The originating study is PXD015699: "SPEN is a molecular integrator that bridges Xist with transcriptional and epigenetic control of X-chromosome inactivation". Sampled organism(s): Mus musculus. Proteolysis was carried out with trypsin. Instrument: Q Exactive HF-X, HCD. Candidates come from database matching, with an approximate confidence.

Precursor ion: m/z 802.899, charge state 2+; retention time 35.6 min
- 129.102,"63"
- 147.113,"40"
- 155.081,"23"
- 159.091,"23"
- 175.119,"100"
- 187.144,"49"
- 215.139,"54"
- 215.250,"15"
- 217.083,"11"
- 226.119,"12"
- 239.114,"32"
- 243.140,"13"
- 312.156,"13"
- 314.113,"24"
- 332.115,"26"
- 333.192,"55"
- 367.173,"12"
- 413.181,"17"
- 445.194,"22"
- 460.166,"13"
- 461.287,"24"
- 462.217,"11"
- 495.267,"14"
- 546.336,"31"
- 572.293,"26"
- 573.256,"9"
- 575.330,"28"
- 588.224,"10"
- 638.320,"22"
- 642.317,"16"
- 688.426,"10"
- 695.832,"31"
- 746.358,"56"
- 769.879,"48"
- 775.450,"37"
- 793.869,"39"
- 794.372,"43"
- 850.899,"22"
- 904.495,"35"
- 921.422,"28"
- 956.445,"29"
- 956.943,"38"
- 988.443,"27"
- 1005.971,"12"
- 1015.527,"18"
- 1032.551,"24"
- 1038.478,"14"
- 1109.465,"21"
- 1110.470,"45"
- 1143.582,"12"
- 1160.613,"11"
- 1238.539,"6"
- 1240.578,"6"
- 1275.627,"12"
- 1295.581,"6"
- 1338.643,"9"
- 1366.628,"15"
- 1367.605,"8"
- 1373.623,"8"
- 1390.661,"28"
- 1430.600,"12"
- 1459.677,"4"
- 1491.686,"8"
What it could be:
- ITDDQQESLNKWK, probability 0.99
Modifications: none | Chemical formula: C69H109N19O25 | Monoisotopic mass: 1603.7842 Da | Protein: Lupus La protein homolog (Ssb, P32067) | Protein positions: 317-329 | Protein's organism: Mus musculus | Observed mass: 1603.783 Da | Order not fixed by the main ion series: none
Ions assigned: y1 147.113 | y2 333.192 | y3 461.287 | y4 575.330 | y5 688.426 | y6 775.450 | y7 904.495 | y8 1032.551 | y9 1160.613 | y10 1275.627 | y10 2+ 638.320 | y11 1390.661 | y11 2+ 695.832 | y12 1491.686 | y12 2+ 746.358 | b2 215.139 | b4 445.194 | b5 573.256 | y1-H2O 129.102 | y8-NH3 1015.527 | y9-NH3 1143.582 | y9-NH3 2+ 572.293 | y11-NH3 1373.623 | b3-H2O 312.156 | a2 187.144 | internal TD 217.083 | internal TDDQ 460.166 | immonium W 159.091